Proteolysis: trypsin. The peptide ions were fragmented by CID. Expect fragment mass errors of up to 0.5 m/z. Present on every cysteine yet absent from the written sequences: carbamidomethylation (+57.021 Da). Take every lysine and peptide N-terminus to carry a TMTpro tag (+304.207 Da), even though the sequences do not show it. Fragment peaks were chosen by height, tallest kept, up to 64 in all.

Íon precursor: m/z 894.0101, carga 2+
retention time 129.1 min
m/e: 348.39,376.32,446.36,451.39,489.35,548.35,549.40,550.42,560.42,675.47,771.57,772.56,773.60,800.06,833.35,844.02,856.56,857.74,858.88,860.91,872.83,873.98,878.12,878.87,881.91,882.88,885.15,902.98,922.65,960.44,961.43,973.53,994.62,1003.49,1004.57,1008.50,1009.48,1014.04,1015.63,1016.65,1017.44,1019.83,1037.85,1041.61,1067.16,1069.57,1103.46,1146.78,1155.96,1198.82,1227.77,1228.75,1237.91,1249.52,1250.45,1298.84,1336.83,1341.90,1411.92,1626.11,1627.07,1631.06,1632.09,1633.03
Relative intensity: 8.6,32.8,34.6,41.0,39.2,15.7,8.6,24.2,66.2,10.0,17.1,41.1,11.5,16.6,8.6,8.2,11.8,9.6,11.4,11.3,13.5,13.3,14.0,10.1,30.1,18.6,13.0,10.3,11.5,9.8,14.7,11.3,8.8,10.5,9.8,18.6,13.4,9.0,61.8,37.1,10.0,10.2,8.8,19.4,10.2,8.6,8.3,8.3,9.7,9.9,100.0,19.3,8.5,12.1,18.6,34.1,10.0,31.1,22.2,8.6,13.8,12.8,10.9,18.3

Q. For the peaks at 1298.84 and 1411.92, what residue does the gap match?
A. The gap equals 113.08 and corresponds to leucine or isoleucine (L/I), which has a residue mass of 113.08.

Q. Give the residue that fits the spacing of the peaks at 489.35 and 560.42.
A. A gap of 71.07 fits alanine (A), residue mass 71.04.

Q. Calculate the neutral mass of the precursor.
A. (m/z − 1.00728) × 2 = 1786.006 Da.

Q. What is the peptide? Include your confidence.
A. ALAPDLMPLDLSAR (99%)

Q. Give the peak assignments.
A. 446.36 [y4], 771.57 [y7], 1015.63 [y9], 1227.77 [y11], 1298.84 [y12], 1411.92 [y13], 376.32 [b1], 489.35 [b2], 560.42 [b3], 772.56 [b5], 1341.90 [b10], 348.39 [a1], 1198.82 [a9], 885.15 [precursor-H2O²⁺], 773.60 [b5 isotope], 1228.75 [y11 isotope]

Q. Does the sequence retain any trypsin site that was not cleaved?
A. No missed sites.